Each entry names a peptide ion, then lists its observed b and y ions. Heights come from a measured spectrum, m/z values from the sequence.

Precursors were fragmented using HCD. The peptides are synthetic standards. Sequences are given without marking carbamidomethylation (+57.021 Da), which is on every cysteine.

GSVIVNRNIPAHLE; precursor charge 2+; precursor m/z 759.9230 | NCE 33
moz 148.0604 rel 1427 ion y1
moz 244.1292 rel 1255 ion b3
moz 261.1445 rel 916 ion y2
moz 357.2133 rel 1333 ion b4
moz 398.2034 rel 3521 ion y3
moz 477.2800 rel 660 ion b9^2
moz 525.8063 rel 549 ion b10^2
moz 561.3250 rel 417 ion b11^2
moz 566.2933 rel 4375 ion y5
moz 629.8544 rel 5337 ion b12^2
moz 638.3621 rel 666 ion y11^2
moz 686.3964 rel 1638 ion b13^2
moz 687.8962 rel 410 ion y12^2
moz 726.4257 rel 503 ion b7
moz 731.4122 rel 654 ion y13^2
moz 840.4686 rel 1975 ion b8
moz 953.5527 rel 6270 ion b9
moz 1063.5643 rel 1252 ion y9
moz 1121.6426 rel 10000 ion b11
moz 1162.6327 rel 1453 ion y10
moz 1258.7015 rel 794 ion b12
moz 1275.7168 rel 747 ion y11

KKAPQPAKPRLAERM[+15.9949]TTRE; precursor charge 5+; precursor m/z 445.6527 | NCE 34
moz 129.1022 rel 2408 ion b2^2
moz 148.0604 rel 264 ion y1
moz 213.1472 rel 1456 ion b4^2
moz 257.1972 rel 80 ion b2
moz 277.1765 rel 191 ion b5^2
moz 304.1616 rel 66 ion y2
moz 325.7029 rel 37 ion b6^2
moz 328.2343 rel 281 ion b3
moz 368.2330 rel 204 ion b10^3
moz 405.2092 rel 594 ion y3
moz 459.2419 rel 616 ion y11^3
moz 472.6209 rel 39 ion b13^3
moz 501.9402 rel 476 ion y12^3
moz 506.2569 rel 124 ion y4
moz 525.6192 rel 1175 ion y13^3
moz 557.9702 rel 10000 ion y14^3
moz 561.7822 rel 81 ion y9^2
moz 600.6564 rel 374 ion y15^3
moz 633.0073 rel 618 ion y16^3
moz 656.6863 rel 178 ion y17^3
moz 836.4516 rel 64 ion y14^2

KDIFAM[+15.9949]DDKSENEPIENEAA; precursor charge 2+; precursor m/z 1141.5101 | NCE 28
moz 244.1292 rel 1771 ion b2
moz 357.2133 rel 2937 ion b3
moz 404.1776 rel 749 ion y4
moz 504.2816 rel 3191 ion b4
moz 533.2202 rel 1871 ion y5
moz 575.3188 rel 3030 ion b5
moz 584.2712 rel 579 ion b10^2
moz 722.3542 rel 1313 ion b6
moz 743.3570 rel 10000 ion y7
moz 770.3352 rel 2042 ion b13^2
moz 818.8616 rel 2781 ion b14^2
moz 837.3811 rel 2698 ion b7
moz 872.3996 rel 925 ion y8
moz 875.4036 rel 4353 ion b15^2
moz 939.9249 rel 6440 ion b16^2
moz 952.4081 rel 2847 ion b8
moz 996.9464 rel 4312 ion b17^2
moz 1061.4677 rel 9697 ion b18^2
moz 1080.5031 rel 1719 ion b9
moz 1096.9862 rel 6562 ion b19^2
moz 1296.5776 rel 977 ion b11
moz 1410.6206 rel 999 ion b12
moz 1539.6632 rel 1057 ion b13

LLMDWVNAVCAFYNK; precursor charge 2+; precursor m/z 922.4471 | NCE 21
moz 147.1128 rel 698 ion y1
moz 227.1754 rel 4333 ion b2
moz 261.1557 rel 2446 ion y2
moz 358.2159 rel 787 ion b3
moz 424.2191 rel 4341 ion y3
moz 473.2428 rel 2556 ion b4
moz 571.2875 rel 2283 ion y4
moz 642.3246 rel 2036 ion y5
moz 659.3221 rel 2720 ion b5
moz 686.3293 rel 408 ion y11^2
moz 743.8428 rel 187 ion y12^2
moz 758.3906 rel 3989 ion b6
moz 802.3552 rel 6626 ion y6
moz 809.3630 rel 2698 ion y13^2
moz 865.9051 rel 578 ion y14^2
moz 872.4335 rel 939 ion b7
moz 901.4236 rel 4082 ion y7
moz 943.4706 rel 1731 ion b8
moz 972.4608 rel 2791 ion y8
moz 1042.5391 rel 1887 ion b9
moz 1086.5037 rel 10000 ion y9
moz 1185.5721 rel 5137 ion y10
moz 1202.5697 rel 571 ion b10
moz 1273.6068 rel 550 ion b11
moz 1371.6514 rel 2008 ion y11
moz 1420.6752 rel 876 ion b12
moz 1486.6783 rel 2120 ion y12
moz 1583.7385 rel 389 ion b13
moz 1617.7189 rel 1283 ion y13
moz 1697.7815 rel 165 ion b14

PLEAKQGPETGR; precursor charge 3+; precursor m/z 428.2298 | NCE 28
moz 211.1441 rel 2551 ion b2
moz 232.1404 rel 267 ion y2
moz 280.1454 rel 1478 ion y5^2
moz 308.6561 rel 614 ion y6^2
moz 333.1881 rel 864 ion y3
moz 334.1923 rel 432 ion b6^2
moz 340.1867 rel 986 ion b3
moz 411.2238 rel 886 ion b4
moz 411.2294 rel 886 ion b8^2
moz 436.7329 rel 2477 ion y8^2
moz 462.2307 rel 567 ion y4
moz 472.2514 rel 3577 ion y9^2
moz 536.7727 rel 7236 ion y10^2
moz 539.3188 rel 335 ion b5
moz 559.2834 rel 1808 ion y5
moz 593.3148 rel 10000 ion y11^2
moz 616.3049 rel 5327 ion y6
moz 744.3635 rel 3113 ion y7
moz 872.4584 rel 466 ion y8
moz 943.4955 rel 307 ion y9

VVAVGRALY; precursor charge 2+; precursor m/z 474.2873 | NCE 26
moz 182.0812 rel 511 ion y1
moz 199.1441 rel 2942 ion b2
moz 270.1812 rel 1060 ion b3
moz 295.1652 rel 76 ion y2
moz 327.2083 rel 107 ion b7^2
moz 339.7003 rel 68 ion y6^2
moz 369.2496 rel 91 ion b4
moz 375.2189 rel 180 ion y7^2
moz 424.7531 rel 185 ion y8^2
moz 579.3250 rel 1958 ion y5
moz 653.4093 rel 184 ion b7
moz 678.3933 rel 1741 ion y6
moz 749.4304 rel 10000 ion y7
moz 766.4934 rel 436 ion b8
moz 848.4988 rel 735 ion y8

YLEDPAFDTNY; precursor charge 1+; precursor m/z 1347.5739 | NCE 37
moz 182.0812 rel 493 ion y1
moz 277.1547 rel 10000 ion b2
moz 296.1241 rel 2428 ion y2
moz 397.1718 rel 367 ion y3
moz 406.1973 rel 2180 ion b3
moz 521.2242 rel 3875 ion b4
moz 618.2770 rel 809 ion b5
moz 659.2672 rel 220 ion y5
moz 689.3141 rel 962 ion b6
moz 827.3570 rel 380 ion y7
moz 836.3825 rel 284 ion b7

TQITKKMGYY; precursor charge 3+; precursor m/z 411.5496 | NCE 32
moz 182.0812 rel 10000 ion y1
moz 230.1135 rel 5425 ion b2
moz 343.1976 rel 431 ion b3
moz 345.1445 rel 1062 ion y2
moz 395.2018 rel 359 ion y6^2
moz 444.2453 rel 490 ion b4
moz 445.7257 rel 1465 ion y7^2
moz 502.2677 rel 793 ion y8^2
moz 533.2064 rel 347 ion y4
moz 661.3014 rel 2339 ion y5
moz 789.3964 rel 1794 ion y6
moz 890.4440 rel 2605 ion y7

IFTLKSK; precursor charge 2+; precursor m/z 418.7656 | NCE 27
moz 147.1128 rel 252 ion y1
moz 234.1448 rel 506 ion y2
moz 261.1598 rel 2051 ion b2
moz 288.6894 rel 191 ion y5^2
moz 362.2398 rel 1432 ion y3
moz 475.3239 rel 1110 ion y4
moz 576.3715 rel 10000 ion y5
moz 690.4185 rel 132 ion b6
moz 723.4399 rel 5737 ion y6

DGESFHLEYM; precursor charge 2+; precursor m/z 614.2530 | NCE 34
moz 150.0583 rel 10000 ion y1
moz 173.0557 rel 2395 ion b2
moz 302.0983 rel 1445 ion b3
moz 313.1216 rel 6069 ion y2
moz 337.1324 rel 257 ion b6^2
moz 389.1303 rel 479 ion b4
moz 393.6745 rel 184 ion b7^2
moz 458.1958 rel 285 ion b8^2
moz 536.1987 rel 190 ion b5
moz 555.2483 rel 178 ion y4
moz 673.2576 rel 2778 ion b6
moz 692.3073 rel 591 ion y5
moz 786.3417 rel 2812 ion b7
moz 839.3756 rel 273 ion y6
moz 915.3843 rel 6650 ion b8
moz 926.4077 rel 670 ion y7
moz 1055.4503 rel 174 ion y8
moz 1078.4476 rel 1233 ion b9
moz 1112.4717 rel 268 ion y9

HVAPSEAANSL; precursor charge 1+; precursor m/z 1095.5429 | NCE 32
moz 237.1346 rel 6206 ion b2
moz 308.1717 rel 6021 ion b3
moz 621.2991 rel 3018 ion b6
moz 692.3362 rel 3191 ion b7
moz 763.3734 rel 2532 ion b8
moz 788.3785 rel 10000 ion y8
moz 859.4156 rel 5864 ion y9
moz 877.4163 rel 2040 ion b9
moz 964.4483 rel 1646 ion b10

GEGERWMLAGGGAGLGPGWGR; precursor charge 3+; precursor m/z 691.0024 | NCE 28
moz 175.1190 rel 241 ion y1
moz 187.0713 rel 240 ion b2
moz 232.1404 rel 1074 ion y2
moz 286.6506 rel 1220 ion y5^2
moz 315.1613 rel 923 ion y6^2
moz 371.7034 rel 262 ion y7^2
moz 400.2141 rel 125 ion y8^2
moz 418.2197 rel 335 ion y3
moz 423.6818 rel 90 ion b7^2
moz 435.7327 rel 121 ion y9^2
moz 464.2434 rel 70 ion y10^2
moz 475.2412 rel 598 ion y4
moz 480.2238 rel 302 ion b8^2
moz 492.7541 rel 119 ion y11^2
moz 515.7424 rel 342 ion b9^2
moz 521.2649 rel 295 ion y12^2
moz 529.2365 rel 122 ion b5
moz 544.2531 rel 233 ion b10^2
moz 556.7834 rel 237 ion y13^2
moz 572.2939 rel 4111 ion y5
moz 572.7639 rel 287 ion b11^2
moz 601.2746 rel 929 ion b12^2
moz 629.3154 rel 10000 ion y6
moz 636.7932 rel 706 ion b13^2
moz 665.3038 rel 1241 ion b14^2
moz 715.3158 rel 129 ion b6
moz 721.8459 rel 112 ion b15^2
moz 742.3995 rel 1414 ion y7
moz 750.3566 rel 112 ion b16^2
moz 799.4210 rel 4768 ion y8
moz 846.3563 rel 934 ion b7
moz 870.4581 rel 845 ion y9
moz 927.4796 rel 776 ion y10
moz 942.9680 rel 362 ion y19^2
moz 959.4404 rel 1387 ion b8
moz 984.5010 rel 608 ion y11
moz 1030.4774 rel 1411 ion b9
moz 1041.5225 rel 1377 ion y12
moz 1087.4989 rel 760 ion b10
moz 1112.5596 rel 706 ion y13
moz 1144.5204 rel 506 ion b11
moz 1201.5419 rel 636 ion b12
moz 1272.5790 rel 437 ion b13
moz 1329.6005 rel 797 ion b14
moz 1499.7059 rel 103 ion b16

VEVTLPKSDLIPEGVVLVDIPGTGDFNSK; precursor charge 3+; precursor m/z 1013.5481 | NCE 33
moz 147.1128 rel 209 ion y1
moz 229.1183 rel 1581 ion b2
moz 234.1448 rel 414 ion y2
moz 328.1867 rel 1542 ion b3
moz 348.1878 rel 574 ion y3
moz 429.2344 rel 662 ion b4
moz 461.7169 rel 331 ion y9^2
moz 495.2562 rel 1279 ion y4
moz 518.2589 rel 80 ion y10^2
moz 541.8082 rel 131 ion b10^2
moz 542.3184 rel 1047 ion b5
moz 598.3503 rel 131 ion b11^2
moz 610.2831 rel 285 ion y5
moz 639.3712 rel 73 ion b6
moz 646.8766 rel 114 ion b12^2
moz 667.3046 rel 797 ion y6
moz 711.3979 rel 198 ion b13^2
moz 739.9087 rel 1048 ion b14^2
moz 767.4662 rel 1373 ion b7
moz 789.4429 rel 649 ion b15^2
moz 809.4278 rel 1111 ion y16^2
moz 825.3737 rel 648 ion y8
moz 838.9771 rel 298 ion b16^2
moz 854.4982 rel 210 ion b8
moz 895.5191 rel 91 ion b17^2
moz 922.4265 rel 10000 ion y9
moz 1035.5105 rel 1281 ion y10
moz 1082.6093 rel 605 ion b10
moz 1150.5375 rel 1577 ion y11
moz 1195.6932 rel 3936 ion b11
moz 1249.6060 rel 1071 ion y12
moz 1362.6899 rel 784 ion y13
moz 1421.7886 rel 120 ion b13
moz 1461.7584 rel 275 ion y14
moz 1478.8101 rel 317 ion b14
moz 1577.8785 rel 245 ion b15
moz 1676.9469 rel 98 ion b16